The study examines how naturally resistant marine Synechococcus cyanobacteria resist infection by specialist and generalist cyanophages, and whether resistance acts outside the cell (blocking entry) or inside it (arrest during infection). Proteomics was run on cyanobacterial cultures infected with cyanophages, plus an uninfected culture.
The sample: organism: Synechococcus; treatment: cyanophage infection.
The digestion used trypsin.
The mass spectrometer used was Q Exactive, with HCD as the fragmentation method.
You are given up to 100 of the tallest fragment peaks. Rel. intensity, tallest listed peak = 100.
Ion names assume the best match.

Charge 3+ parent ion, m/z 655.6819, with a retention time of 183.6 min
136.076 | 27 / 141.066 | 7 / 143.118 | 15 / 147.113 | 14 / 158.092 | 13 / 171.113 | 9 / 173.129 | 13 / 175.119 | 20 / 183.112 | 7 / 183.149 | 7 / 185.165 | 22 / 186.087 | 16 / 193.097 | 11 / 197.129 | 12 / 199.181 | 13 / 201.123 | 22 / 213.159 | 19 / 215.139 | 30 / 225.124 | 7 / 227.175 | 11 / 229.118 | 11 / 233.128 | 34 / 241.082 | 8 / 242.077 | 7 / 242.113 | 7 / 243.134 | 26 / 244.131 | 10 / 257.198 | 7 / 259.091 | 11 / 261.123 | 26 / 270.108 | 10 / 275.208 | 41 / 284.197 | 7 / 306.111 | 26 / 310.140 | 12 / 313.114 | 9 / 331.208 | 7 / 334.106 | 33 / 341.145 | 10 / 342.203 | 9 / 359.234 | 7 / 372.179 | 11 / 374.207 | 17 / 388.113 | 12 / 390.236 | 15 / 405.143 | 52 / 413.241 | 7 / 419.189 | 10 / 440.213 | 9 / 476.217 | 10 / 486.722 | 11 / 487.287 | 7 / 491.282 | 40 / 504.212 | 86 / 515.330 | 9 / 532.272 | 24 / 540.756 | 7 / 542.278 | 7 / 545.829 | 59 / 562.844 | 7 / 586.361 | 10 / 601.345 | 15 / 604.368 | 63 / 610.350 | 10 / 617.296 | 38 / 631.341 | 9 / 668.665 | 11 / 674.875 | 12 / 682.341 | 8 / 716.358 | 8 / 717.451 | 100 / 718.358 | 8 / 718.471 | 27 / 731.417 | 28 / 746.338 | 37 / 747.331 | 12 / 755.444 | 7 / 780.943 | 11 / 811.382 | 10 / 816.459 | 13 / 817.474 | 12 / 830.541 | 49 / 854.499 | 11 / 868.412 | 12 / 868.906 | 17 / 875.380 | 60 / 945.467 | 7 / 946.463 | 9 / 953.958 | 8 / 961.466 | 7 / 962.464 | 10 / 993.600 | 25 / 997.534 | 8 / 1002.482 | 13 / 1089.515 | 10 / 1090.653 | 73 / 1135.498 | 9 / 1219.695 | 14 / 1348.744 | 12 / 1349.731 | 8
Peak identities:
147.113: y1 +K
275.208: y2 +K
390.236: y3 +D
491.282: y4 +T
604.368: y5 +L
717.451: y6 +L
830.541: y7 +I
993.600: y8 +Y
1090.653: y9 +P
545.829: y9 2+
1219.695: y10 +E
610.350: y10 2+
1348.744: y11 +E
674.875: y11 2+
731.417: y12 2+ +L
780.943: y13 2+ +V
816.459: y14 2+ +A
334.106: b2 +(cam)-M(ox)E
405.143: b3 +A
504.212: b4 +V
617.296: b5 +L
746.338: b6 +E
875.380: b7 +E
1135.498: b9 +PY
257.198: y2-H2O
586.361: y5-H2O
601.345: y10-H2O 2+
270.108: b2-CH4SO
341.145: b3-CH4SO
440.213: b4-CH4SO
682.341: b6-CH4SO
811.382: b7-CH4SO
306.111: a2
476.217: a4
143.118: internal-AV-CO
171.113: internal-AV
185.165: internal-VL-CO
197.129: internal-LT-H2O
199.181: internal-IL-CO
213.159: internal-VL
215.139: internal-LT
225.124: internal-LE-H2O
227.175: internal-IL
233.128: internal-PY-CO
241.082: internal-EE-H2O
243.134: internal-LE
244.131: internal-DK
259.091: internal-EE
261.123: internal-PY
284.197: internal-AVL
342.203: internal-VLE
372.179: internal-LEE
374.207: internal-PYI
413.241: internal-EAVL
136.076: immonium Y
Proposed sequence: (cam)-M(ox)EAVLEEPYILLTDKK (weak, 60%); else M(ox)E(cam)AVLEEPYILLTDKK (very weak, 15%)
Same sequence; the site is what is uncertain.